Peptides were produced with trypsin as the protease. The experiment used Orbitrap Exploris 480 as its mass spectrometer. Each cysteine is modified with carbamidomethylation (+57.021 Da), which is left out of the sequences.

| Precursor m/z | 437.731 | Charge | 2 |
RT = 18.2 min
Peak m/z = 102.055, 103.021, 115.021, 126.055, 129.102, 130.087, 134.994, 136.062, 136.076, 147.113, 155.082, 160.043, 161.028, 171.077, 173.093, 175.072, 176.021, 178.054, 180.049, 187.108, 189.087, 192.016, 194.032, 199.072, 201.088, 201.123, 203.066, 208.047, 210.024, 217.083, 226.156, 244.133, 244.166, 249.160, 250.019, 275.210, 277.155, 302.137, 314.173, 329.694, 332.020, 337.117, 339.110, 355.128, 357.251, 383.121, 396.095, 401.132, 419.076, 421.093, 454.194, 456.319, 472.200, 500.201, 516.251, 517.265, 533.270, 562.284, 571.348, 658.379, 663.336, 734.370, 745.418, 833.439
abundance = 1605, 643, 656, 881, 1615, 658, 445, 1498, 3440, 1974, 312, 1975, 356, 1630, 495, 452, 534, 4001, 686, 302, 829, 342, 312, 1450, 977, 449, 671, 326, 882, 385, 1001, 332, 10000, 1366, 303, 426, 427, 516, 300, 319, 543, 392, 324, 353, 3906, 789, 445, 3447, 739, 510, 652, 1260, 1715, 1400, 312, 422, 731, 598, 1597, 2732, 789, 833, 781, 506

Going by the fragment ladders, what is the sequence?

The neutral mass calculated from the precursor m/z 437.731 and charge 2+ is 873.447 Da.

y series, reading in from the C-terminus, initial value water plus a proton (19.018):
y1 147.113: +128.095 = K
y2 244.166: +97.053 = P
y3 357.251: +113.085 = L/I
y4 456.319: +99.068 = V
y5 571.348: +115.029 = D
y6 658.379: +87.031 = S
y7 745.418: +87.039 = S
From the last y ion to the intact peptide (MH+): 129.04 = E

The matched peptide reads ESSDVLPK and has a calculated mass of 873.444 Da. The ladders do not distinguish L from I.

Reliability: secure
Labelled peaks:
a1 102.055
y1-H2O 129.102
y1-NH3 130.087
y1 147.113
SS internal 175.072
a2 189.087
b2-H2O 199.072
SD internal 203.066
b2 217.083
y2-H2O 226.156
y2 244.166
SDV internal 302.137
y6 2+ 329.694
y3 357.251
b4-H2O 401.132
y4 456.319
b5-H2O 500.201
y5 571.348
y6 658.379
y7 745.418